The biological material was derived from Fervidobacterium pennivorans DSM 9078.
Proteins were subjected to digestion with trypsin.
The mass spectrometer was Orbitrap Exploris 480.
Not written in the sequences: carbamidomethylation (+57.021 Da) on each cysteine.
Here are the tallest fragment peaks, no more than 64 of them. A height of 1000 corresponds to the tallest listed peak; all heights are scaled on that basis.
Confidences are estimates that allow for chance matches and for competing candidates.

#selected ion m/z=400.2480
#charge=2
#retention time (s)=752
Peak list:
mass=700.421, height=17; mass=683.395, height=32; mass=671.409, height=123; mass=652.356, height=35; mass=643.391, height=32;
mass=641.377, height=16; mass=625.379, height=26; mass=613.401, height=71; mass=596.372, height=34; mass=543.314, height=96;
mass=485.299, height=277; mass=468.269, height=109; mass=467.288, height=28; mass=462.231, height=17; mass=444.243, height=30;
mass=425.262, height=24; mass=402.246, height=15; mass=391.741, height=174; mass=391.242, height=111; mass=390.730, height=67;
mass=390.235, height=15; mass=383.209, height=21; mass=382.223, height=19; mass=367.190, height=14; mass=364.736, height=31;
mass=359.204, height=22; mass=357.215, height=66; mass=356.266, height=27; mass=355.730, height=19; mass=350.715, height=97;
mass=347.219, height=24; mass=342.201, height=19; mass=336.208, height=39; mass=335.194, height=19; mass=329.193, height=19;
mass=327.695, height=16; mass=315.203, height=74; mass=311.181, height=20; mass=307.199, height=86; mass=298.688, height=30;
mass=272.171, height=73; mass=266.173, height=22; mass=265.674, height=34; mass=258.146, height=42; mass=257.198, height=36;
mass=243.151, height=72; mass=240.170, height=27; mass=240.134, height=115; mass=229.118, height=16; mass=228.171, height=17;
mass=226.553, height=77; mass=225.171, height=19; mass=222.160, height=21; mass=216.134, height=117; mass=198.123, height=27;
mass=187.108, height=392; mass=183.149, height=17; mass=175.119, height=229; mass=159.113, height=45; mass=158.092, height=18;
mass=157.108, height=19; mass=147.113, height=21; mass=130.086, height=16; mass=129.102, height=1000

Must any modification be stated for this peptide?
The answer is no.

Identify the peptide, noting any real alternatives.
VSKPGRR (high, 90%)

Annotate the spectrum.
175.12: y1
485.30: y4
243.15: y4^2
307.20: y5^2
700.42: y6
350.72: y6^2
187.11: b2
315.20: b3
625.38: b6
157.11: y1-H2O
158.09: y1-NH3
467.29: y4-H2O
468.27: y4-NH3
298.69: y5-NH3^2
683.40: y6-NH3
342.20: y6-NH3^2
159.11: a2
391.24: p-H2O^2
198.12: internal-SK-H2O
216.13: internal-SK
311.18: internal-PGR

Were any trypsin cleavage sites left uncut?
1: after R6.

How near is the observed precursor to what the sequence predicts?
From the calculated m/z, 400.2485, an error of -1.2 ppm follows.